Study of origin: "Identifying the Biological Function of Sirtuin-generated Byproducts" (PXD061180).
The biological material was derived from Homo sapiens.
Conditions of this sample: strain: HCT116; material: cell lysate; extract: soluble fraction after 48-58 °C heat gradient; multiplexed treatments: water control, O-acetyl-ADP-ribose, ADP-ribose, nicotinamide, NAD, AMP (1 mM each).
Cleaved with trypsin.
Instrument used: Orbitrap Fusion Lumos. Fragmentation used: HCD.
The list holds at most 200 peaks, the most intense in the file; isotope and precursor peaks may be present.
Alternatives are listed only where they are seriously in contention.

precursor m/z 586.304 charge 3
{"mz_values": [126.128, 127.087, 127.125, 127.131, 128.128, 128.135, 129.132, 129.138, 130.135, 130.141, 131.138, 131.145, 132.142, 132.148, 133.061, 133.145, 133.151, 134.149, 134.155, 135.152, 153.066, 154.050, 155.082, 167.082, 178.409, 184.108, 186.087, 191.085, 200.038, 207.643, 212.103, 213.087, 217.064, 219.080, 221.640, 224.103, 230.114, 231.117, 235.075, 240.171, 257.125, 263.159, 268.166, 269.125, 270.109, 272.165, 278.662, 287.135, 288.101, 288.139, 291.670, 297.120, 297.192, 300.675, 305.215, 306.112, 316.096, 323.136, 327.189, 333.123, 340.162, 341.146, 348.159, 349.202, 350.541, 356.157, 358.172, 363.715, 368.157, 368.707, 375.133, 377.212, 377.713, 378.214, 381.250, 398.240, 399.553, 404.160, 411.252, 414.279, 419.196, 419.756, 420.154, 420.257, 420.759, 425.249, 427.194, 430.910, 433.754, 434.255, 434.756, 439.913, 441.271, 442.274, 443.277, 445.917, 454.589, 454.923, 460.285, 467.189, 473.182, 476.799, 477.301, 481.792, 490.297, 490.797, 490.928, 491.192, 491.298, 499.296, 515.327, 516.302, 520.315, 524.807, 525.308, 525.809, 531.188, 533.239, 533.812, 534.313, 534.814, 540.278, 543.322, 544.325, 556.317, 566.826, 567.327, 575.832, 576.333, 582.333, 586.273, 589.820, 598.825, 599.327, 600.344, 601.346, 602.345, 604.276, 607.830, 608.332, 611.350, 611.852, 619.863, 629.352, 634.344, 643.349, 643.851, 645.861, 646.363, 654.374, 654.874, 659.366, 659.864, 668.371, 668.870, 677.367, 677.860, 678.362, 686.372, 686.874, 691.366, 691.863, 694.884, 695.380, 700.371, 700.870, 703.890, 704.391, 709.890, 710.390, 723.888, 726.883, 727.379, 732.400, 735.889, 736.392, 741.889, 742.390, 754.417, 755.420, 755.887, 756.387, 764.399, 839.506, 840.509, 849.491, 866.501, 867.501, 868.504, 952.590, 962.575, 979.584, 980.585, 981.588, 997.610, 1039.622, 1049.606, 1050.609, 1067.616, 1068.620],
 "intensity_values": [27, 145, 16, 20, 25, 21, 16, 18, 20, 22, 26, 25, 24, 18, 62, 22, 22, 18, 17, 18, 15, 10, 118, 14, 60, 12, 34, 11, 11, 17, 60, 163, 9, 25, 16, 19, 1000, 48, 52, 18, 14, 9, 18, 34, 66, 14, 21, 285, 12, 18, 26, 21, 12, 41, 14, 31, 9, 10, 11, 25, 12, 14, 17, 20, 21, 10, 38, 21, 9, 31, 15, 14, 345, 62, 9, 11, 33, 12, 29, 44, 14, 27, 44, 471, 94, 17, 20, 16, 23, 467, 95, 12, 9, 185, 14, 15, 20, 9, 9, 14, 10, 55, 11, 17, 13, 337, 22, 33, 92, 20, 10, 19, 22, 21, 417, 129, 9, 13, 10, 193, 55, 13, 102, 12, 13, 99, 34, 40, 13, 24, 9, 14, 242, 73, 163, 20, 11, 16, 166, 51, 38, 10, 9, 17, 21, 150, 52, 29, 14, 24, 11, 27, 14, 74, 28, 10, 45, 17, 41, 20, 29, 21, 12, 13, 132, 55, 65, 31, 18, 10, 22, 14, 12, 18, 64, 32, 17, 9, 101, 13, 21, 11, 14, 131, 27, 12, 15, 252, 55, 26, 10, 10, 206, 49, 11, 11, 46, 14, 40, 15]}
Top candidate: [+304.2071]-HTGPGILSM[+15.9949]ANAGPN [almost certain, 99%]
Modifications: a TMTpro tag on the N-terminus and oxidation on M9
Calculated mass: 1755.8899 Da
Cleavages seen: 13 of 14
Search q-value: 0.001
Protein match: Peptidyl-prolyl cis-trans isomerase A (PPIA, P62937)
Cleavage: one end was not made by the enzyme
Stretches of unproven order: P14-N15
Interpreted peaks: tag reporter (126.128), internal GP-28 (127.087), tag reporter (127.125), tag reporter (127.131), tag reporter (128.128), tag reporter (128.135), tag reporter (129.132), tag reporter (129.138), tag reporter (130.135), tag reporter (130.141), tag reporter (131.138), tag reporter (131.145), tag reporter (132.142), tag reporter (132.148), tag reporter (133.145), tag reporter (133.151), tag reporter (134.149), tag reporter (134.155), tag reporter (135.152), internal GP (155.082), internal AN (186.087), internal M[+15.9949]A-28 (191.085), y2-18 (212.103), y2-17 (213.087), internal SM[+15.9949]-18 (217.064), internal M[+15.9949]A (219.080), b1^2 (221.640), y2 (230.114), y2 isotope (231.117), internal SM[+15.9949] (235.075), internal ANA (257.125), b2-18^2 (263.159), internal PGI (268.166), y3-18 (269.125), y3-17 (270.109), b2^2 (272.165), y3 (287.135), internal SM[+15.9949]A-18 (288.101), y3 isotope (288.139), b3-18^2 (291.670), b3^2 (300.675), intact tag (305.215), internal SM[+15.9949]A (306.112), internal M[+15.9949]AN (333.123), y4-18 (340.162), y4-17 (341.146), internal LSM[+15.9949] (348.159), b4^2 (349.202), y4 (358.172), b5-18^2 (368.707), b5^2 (377.713), b5^2 isotope (378.214), internal PGIL (381.250), internal M[+15.9949]ANA (404.160), a1 (414.279), internal LSM[+15.9949]A (419.196), internal SM[+15.9949]AN (420.154), b6-18^2 (425.249), b6^2 (434.255), b6^2 isotope (434.756), b1 (442.274), b1 isotope (443.277), b7-18^2 (481.792), b7^2 (490.797), b7^2 isotope (491.298), a2 (515.327), b2-18 (525.308), b8^2 (534.313), b8^2 isotope (534.814), b2 (543.322), b2 isotope (544.325), b3-18 (582.333), b9-18^2 (598.825), b9-18^2 isotope (599.327), b3 (600.344), b3 isotope (601.346), b3 2nd isotope (602.345), b9^2 (607.830), b9^2 isotope (608.332), b10-18^2 (634.344), b10^2 (643.349), b10^2 isotope (643.851), b11-18^2 (691.366), b11-18^2 isotope (691.863), b11^2 (700.371), b11^2 isotope (700.870), b12-18^2 (726.883), b12-18^2 isotope (727.379), b12^2 (735.889), b12^2 isotope (736.392), b5 (754.417), b5 isotope (755.420), b13-17^2 (755.887), b13-17^2 isotope (756.387), b13^2 (764.399), a6 (839.506), a6 isotope (840.509), b6-18 (849.491), b6 (867.501), b6 isotope (868.504), a7 (952.590), b7-18 (962.575), b7 (980.585), b7 isotope (981.588), a8 (1039.622), b8-18 (1049.606), b8-18 isotope (1050.609), b8 (1067.616), b8 isotope (1068.620)